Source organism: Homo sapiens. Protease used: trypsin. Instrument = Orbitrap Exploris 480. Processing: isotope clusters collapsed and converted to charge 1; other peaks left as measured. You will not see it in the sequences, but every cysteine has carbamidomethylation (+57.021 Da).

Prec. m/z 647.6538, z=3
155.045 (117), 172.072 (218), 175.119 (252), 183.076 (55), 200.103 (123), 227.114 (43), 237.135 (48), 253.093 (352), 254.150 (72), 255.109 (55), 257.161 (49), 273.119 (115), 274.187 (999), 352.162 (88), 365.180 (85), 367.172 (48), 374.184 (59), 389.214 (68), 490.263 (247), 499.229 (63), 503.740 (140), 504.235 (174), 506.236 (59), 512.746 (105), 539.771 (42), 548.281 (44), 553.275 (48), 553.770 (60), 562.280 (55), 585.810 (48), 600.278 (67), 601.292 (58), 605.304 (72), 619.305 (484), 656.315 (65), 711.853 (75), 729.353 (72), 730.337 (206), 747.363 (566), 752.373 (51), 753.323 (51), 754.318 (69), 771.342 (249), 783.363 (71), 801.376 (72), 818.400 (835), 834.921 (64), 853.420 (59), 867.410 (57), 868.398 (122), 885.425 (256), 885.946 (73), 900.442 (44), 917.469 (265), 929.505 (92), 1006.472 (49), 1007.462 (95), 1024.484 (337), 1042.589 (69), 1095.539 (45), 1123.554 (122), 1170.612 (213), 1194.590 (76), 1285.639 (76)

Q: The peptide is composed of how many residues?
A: The peptide is 17 residues long.

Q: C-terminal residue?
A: Arginine, symbol R.

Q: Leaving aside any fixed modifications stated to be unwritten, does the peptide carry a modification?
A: Yes (formylation on K9).

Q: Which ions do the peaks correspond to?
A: b2-NH3 155.045 | b2 172.072 | y1 175.119 | internal AQ 200.103 | internal VH 237.135 | internal HD 253.093 | internal PK[Formyl] 254.150 | b3-H2O 255.109 | y2-NH3 257.161 | b3 273.119 | y2 274.187 | internal VHD 352.162 | y6-H2O^2 365.180 | y6^2 374.184 | y3 389.214 | y4 490.263 | internal FVHD 499.229 | b9-H2O^2 503.740 | b9-NH3^2 504.235 | internal HDPK[Formyl] 506.236 | b9^2 512.746 | b10-H2O^2 553.275 | b10-NH3^2 553.770 | b10^2 562.280 | y10^2 585.810 | y5-H2O 601.292 | y5 619.305 | b6 656.315 | y12^2 711.853 | y6-H2O 729.353 | y6-NH3 730.337 | y6 747.363 | b7-NH3 754.318 | b7 771.342 | y7-NH3 801.376 | y7 818.400 | y14^2 834.921 | b8 868.398 | y8-NH3 900.442 | y8 917.469 | b9-H2O 1006.472 | b9-NH3 1007.462 | b9 1024.484 | b10 1123.554 | y10 1170.612 | b11 1194.590 | y11 1285.639

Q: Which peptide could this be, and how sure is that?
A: GNTFVHDPK[Formyl]VAQETDVR
Assignment confidence: 90%
Next best: none found